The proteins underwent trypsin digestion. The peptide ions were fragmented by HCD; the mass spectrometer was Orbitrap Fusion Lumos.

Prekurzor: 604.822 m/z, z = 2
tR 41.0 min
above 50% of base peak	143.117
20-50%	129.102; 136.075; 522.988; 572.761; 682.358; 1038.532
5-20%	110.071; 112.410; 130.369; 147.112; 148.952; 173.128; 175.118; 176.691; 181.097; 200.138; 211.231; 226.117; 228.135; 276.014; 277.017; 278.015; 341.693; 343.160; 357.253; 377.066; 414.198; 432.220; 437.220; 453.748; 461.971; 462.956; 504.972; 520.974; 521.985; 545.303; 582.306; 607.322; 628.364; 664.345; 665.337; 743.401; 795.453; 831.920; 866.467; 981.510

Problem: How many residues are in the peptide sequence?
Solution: It contains 12 residues.

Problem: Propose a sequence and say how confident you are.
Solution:
1. (cam)-IGDALHIGGGNK (85%)
2. other (15%)

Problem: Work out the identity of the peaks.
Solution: 110.071 immonium H; 129.102 y1-18; 143.117 a1; 147.112 y1; 200.138 a2; 228.135 b2; 343.160 b3; 414.198 b4; 432.220 y5; 545.303 y6; 664.345 b6; 665.337 y7-17; 682.358 y7; 795.453 y8; 981.510 y10; 1038.532 y11